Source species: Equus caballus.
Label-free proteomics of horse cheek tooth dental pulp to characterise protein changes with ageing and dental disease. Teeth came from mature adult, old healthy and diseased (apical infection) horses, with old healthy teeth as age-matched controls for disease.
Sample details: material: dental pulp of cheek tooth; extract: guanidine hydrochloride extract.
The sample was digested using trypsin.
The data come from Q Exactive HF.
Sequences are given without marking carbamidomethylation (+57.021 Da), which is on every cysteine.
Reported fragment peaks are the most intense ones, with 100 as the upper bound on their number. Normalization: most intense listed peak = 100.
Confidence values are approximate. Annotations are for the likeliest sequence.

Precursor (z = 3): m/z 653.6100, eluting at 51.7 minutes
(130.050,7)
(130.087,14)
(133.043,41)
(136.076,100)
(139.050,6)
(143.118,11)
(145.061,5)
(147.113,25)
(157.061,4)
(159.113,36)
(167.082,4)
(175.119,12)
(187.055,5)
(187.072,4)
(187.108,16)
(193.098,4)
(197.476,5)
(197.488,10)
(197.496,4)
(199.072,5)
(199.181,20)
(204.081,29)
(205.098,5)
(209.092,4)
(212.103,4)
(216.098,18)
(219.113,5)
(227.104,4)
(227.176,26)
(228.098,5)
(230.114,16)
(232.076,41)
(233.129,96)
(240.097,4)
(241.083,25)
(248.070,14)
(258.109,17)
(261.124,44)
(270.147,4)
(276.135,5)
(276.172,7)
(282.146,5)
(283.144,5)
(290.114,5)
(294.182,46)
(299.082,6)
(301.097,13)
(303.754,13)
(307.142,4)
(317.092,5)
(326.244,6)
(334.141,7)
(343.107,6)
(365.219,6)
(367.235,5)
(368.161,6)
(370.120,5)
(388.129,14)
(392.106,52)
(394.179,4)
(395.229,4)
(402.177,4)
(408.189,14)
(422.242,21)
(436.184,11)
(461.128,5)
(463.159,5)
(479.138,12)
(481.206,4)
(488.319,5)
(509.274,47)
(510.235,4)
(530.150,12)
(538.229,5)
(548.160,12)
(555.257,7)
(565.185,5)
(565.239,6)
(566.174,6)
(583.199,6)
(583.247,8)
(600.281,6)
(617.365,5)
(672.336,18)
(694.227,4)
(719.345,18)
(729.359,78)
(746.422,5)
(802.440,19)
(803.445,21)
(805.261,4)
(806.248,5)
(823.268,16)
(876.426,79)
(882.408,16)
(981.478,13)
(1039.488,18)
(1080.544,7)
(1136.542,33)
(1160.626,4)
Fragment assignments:
y1: 147.113
y2: 294.182
y3: 365.219
y4: 422.242
y5: 509.274
y6: 672.336
y7: 729.359
y8: 876.426
y9: 1039.488
y10: 1136.542
b2: 232.076
b3: 392.106
b4: 479.138
b5: 566.174
b6: 694.227
b7: 823.268
y1-NH3: 130.087
y2-H2O: 276.172
b4-H2O: 461.128
b5-H2O: 548.160
b7-H2O: 805.261
b7-NH3: 806.248
a1: 133.043
a2: 204.081
internal SG: 145.061
internal FG: 205.098
internal EP-H2O: 209.092
internal SQ: 216.098
internal AF: 219.113
internal EP: 227.104
internal QE-CO: 230.114
internal PY-CO: 233.129
internal QE-H2O: 240.097
internal CS: 248.070
internal QE: 258.109
internal PY: 261.124
internal GAF: 276.135
internal YFG: 368.161
internal PYF: 408.189
internal CSSQ: 463.159
Y immonium: 136.076
Peptide: CACSSQEPYFGYSGAFK
Reliability: 0.99
Calculated mass: 1957.7975 Da | Precursor error: +5.4 ppm | Bond coverage: 15 of 16 | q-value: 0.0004 | Measured neutral mass: 1957.808 Da | Order not fixed by the main ion series: C1-A2